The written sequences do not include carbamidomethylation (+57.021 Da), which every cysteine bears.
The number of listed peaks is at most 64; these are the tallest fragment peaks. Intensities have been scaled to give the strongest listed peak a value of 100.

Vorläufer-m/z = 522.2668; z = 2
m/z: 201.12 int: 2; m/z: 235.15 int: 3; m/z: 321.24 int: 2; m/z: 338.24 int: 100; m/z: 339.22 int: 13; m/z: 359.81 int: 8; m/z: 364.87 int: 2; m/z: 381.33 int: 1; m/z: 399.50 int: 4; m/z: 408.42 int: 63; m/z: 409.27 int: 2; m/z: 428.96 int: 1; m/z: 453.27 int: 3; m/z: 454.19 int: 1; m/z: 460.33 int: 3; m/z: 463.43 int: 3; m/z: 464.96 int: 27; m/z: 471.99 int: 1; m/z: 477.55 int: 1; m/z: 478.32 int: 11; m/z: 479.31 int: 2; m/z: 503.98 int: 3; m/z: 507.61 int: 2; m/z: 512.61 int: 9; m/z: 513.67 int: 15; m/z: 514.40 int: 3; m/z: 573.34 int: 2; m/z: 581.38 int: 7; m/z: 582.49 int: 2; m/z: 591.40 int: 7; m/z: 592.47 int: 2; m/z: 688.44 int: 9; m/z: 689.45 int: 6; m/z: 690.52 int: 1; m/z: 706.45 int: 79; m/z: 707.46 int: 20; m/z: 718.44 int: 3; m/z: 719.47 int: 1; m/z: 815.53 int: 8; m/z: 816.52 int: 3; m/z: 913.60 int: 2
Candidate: DLPHKDYR (prob. 99%)
Modified residues: none; Elemental formula: C46H70N14O14; Matched intensity: 84%; Bonds covered: 6 of 7
Labelled peaks: 338.24: y2; 706.45: b6; 408.42: y6^2+; 464.96: y7^2+; 707.46: b6 M+1; 513.67: p-H2O^2+; 688.44: b6-H2O; 359.81: y5^2+; 815.53: y6; 591.40: b5; 581.38: y4; 718.44: y5; 463.43: b4; 453.27: y3; 816.52: y6 M+1; 201.12: a2; 321.24: y2-NH3; 582.49: y4 M+1; 592.47: b5 M+1; 573.34: b5-H2O; 719.47: y5 M+1; 454.19: y3 M+1

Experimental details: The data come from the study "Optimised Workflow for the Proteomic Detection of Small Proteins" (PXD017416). The sample was taken from Bacillus subtilis subsp. subtilis str. 168. Experimental condition: strain: 168 trp+; material: cells (intracellular proteins); extract: Arg-C digest; method: LTQ Orbitrap Elite, CID. Fragmentation = CID. Expect fragment mass errors of up to 0.5 m/z.